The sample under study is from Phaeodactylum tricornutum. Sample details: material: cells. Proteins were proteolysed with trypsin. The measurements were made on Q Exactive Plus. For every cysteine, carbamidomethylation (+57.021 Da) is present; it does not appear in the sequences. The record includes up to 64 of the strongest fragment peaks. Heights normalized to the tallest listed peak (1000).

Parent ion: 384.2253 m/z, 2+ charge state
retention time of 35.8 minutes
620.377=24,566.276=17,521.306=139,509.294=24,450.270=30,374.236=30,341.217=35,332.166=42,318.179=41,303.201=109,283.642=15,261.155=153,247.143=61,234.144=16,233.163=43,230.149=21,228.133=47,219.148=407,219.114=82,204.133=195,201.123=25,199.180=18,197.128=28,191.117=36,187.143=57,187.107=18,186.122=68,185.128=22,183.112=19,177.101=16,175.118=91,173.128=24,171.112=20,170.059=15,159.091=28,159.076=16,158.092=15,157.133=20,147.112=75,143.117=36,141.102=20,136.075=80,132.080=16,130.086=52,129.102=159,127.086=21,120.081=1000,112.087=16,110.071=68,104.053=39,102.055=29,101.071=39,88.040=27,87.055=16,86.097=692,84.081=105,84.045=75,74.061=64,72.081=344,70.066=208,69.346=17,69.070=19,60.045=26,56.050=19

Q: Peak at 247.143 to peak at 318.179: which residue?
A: Measured gap 71.036 versus residue mass 71.037: a match to alanine (A).

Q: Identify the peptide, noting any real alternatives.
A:
- FVAFVGK | 99%

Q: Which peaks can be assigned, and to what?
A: 147.11: y1, 204.13: y2, 303.20: y3, 450.27: y4, 521.31: y5, 261.16: y5++, 620.38: y6, 247.14: b2, 318.18: b3, 129.10: y1-H2O, 130.09: y1-NH3, 186.12: y2-H2O, 187.11: y2-NH3, 219.15: a2, 143.12: internal-VA-CO, 171.11: internal-VA, 72.08: V immonium, 84.08: K-NH3 immonium, 120.08: F immonium

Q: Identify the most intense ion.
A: m/z 120.081 represents F immonium, namely the immonium ion of phenylalanine.

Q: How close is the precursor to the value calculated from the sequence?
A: theoretical_mz=384.2262; error=-2.2 ppm.

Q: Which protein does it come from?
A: Choline transporter-like protein (PHATRDRAFT_32929, B7FT15), residues 129 to 135.

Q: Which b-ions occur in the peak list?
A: b2 and b3.